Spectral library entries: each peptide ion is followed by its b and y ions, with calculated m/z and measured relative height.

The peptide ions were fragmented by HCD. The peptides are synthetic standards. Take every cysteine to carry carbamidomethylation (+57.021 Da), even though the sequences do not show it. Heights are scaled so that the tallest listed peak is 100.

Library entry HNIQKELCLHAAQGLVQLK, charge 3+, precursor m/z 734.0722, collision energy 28
[147.113,57] [y1]
[252.109,100] [b2]
[260.197,30] [y2]
[365.193,35] [b3]
[388.255,30] [y3]
[487.324,17] [y4]
[493.252,13] [b4]
[512.256,13] [b8++]
[532.814,48] [y10++]
[568.798,9] [b9++]
[637.327,83] [b10++]
[657.429,17] [y6]
[672.846,83] [b11++]
[708.364,30] [b12++]
[772.394,43] [b13++]
[785.488,30] [y7]
[790.435,13] [y14++]
[800.904,30] [b14++]
[854.482,13] [y15++]
[856.525,74] [y8]
[906.981,83] [b16++]
[918.512,35] [y16++]
[927.562,91] [y9]
[971.010,65] [b17++]
[975.054,96] [y17++]
[1027.552,30] [b18++]
[1032.075,52] [y18++]
[1064.621,17] [y10]
[1136.588,17] [b9]

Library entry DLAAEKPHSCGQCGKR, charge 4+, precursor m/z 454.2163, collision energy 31
[175.119,17] [y1]
[229.118,39] [b2]
[289.130,3] [y7+++]
[300.155,4] [b3]
[360.235,11] [y3]
[438.877,9] [y11+++]
[476.708,17] [y8++]
[481.891,9] [y12+++]
[505.570,52] [y13+++]
[520.266,12] [y4]
[529.249,100] [y14+++]
[545.237,27] [y9++]
[593.764,86] [y10++]
[628.330,5] [b6]
[648.325,4] [y5]
[657.811,28] [y11++]
[705.346,19] [y6]
[722.333,34] [y12++]
[757.851,13] [y13++]
[865.377,10] [y7]
[952.409,19] [y8]
[1089.468,4] [y9]
[1186.520,6] [y10]

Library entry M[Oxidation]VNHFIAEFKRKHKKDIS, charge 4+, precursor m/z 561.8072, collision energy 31
[106.050,23] [y1]
[110.071,10] [immonium H]
[219.134,3] [y2]
[247.111,10] [b2]
[323.144,13] [b5++]
[361.154,3] [b3]
[364.208,3] [y6++]
[429.595,23] [y10+++]
[462.256,7] [y4]
[496.288,20] [y12+++]
[498.213,13] [b4]
[533.982,7] [y13+++]
[570.354,10] [y9++]
[583.005,13] [y14+++]
[590.351,7] [y5]
[628.692,23] [y15+++]
[643.888,30] [y10++]
[645.281,23] [b5]
[666.706,53] [y16+++]
[676.032,10] [b16+++]
[699.729,17] [y17+++]
[708.410,37] [y11++]
[713.726,17] [b17+++]
[727.410,7] [y6]
[743.928,100] [y12++]
[758.365,10] [b6]
[800.470,23] [y13++]
[874.004,10] [y14++]
[958.445,7] [b8]

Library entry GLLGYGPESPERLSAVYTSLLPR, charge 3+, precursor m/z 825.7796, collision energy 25
[171.113,4] [b2]
[175.119,3] [y1]
[272.172,8] [y2]
[284.197,10] [b3]
[341.218,11] [b4]
[385.256,4] [y3]
[425.245,2] [y7++]
[504.282,9] [b5]
[561.303,4] [b6]
[585.372,4] [y5]
[686.420,14] [y6]
[728.875,8] [b14++]
[764.394,11] [b15++]
[787.398,3] [b8]
[801.454,11] [y14++]
[813.928,11] [b16++]
[844.970,3] [y15++]
[849.483,19] [y7]
[895.460,4] [b17++]
[945.983,3] [b18++]
[948.551,4] [y8]
[958.018,55] [y17++]
[986.529,100] [y18++]
[1019.588,4] [y9]
[1068.060,23] [y19++]
[1096.571,52] [y20++]
[1153.113,12] [y21++]

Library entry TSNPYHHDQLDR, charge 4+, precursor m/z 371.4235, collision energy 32
[175.119,100] [y1]
[189.087,7] [b2]
[290.146,44] [y2]
[392.191,45] [y6++]
[394.188,14] [y9+++]
[403.230,30] [y3]
[460.720,64] [y7++]
[531.289,56] [y4]
[542.252,20] [y8++]
[590.778,19] [y9++]
[646.315,64] [y5]
[783.374,74] [y6]
[920.433,14] [y7]

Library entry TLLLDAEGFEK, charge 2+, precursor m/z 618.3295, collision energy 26
[147.113,2] [y1]
[215.139,97] [b2]
[276.155,2] [y2]
[328.223,40] [b3]
[423.224,2] [y3]
[441.307,4] [b4]
[454.722,1] [y8++]
[480.245,9] [y4]
[511.264,9] [y9++]
[556.334,2] [b5]
[567.806,2] [y10++]
[609.288,7] [y5]
[680.325,18] [y6]
[795.352,71] [y7]
[908.436,79] [y8]
[1021.520,100] [y9]
[1134.604,1] [y10]

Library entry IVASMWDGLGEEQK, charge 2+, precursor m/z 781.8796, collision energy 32
[147.113,6] [y1]
[213.160,100] [b2]
[275.171,13] [y2]
[284.197,23] [b3]
[371.229,13] [b4]
[404.214,12] [y3]
[502.269,3] [b5]
[531.249,3] [y9++]
[533.257,10] [y4]
[590.278,51] [y5]
[596.769,2] [y10++]
[688.349,2] [b6]
[703.362,10] [y6]
[725.338,2] [y13++]
[760.384,75] [y7]
[803.376,1] [b7]
[860.397,2] [b8]
[875.411,50] [y8]
[1061.490,64] [y9]
[1192.530,20] [y10]
[1279.562,32] [y11]
[1350.599,59] [y12]
[1449.668,4] [y13]

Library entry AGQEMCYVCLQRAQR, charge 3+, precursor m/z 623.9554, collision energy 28
[129.066,9] [b2]
[175.119,2] [y1]
[257.124,13] [b3]
[386.167,8] [b4]
[386.233,2] [y6++]
[466.248,12] [y7++]
[515.782,15] [y8++]
[517.208,2] [b5]
[597.314,33] [y9++]
[677.329,79] [y10++]
[742.850,93] [y11++]
[807.371,100] [y12++]
[871.400,10] [y13++]
[899.911,11] [y14++]

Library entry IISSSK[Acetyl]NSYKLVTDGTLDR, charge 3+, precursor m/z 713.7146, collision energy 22
[227.175,13] [b2]
[314.207,2] [b3]
[559.314,1] [y10++]
[561.299,4] [y5]
[575.809,4] [b10++]
[632.351,8] [b11++]
[676.326,5] [y6]
[681.885,5] [b12++]
[741.383,2] [y13++]
[777.374,14] [y7]
[789.922,2] [b14++]
[869.952,4] [y15++]
[876.442,2] [y8]
[913.468,8] [y16++]
[956.984,100] [y17++]
[1013.526,7] [y18++]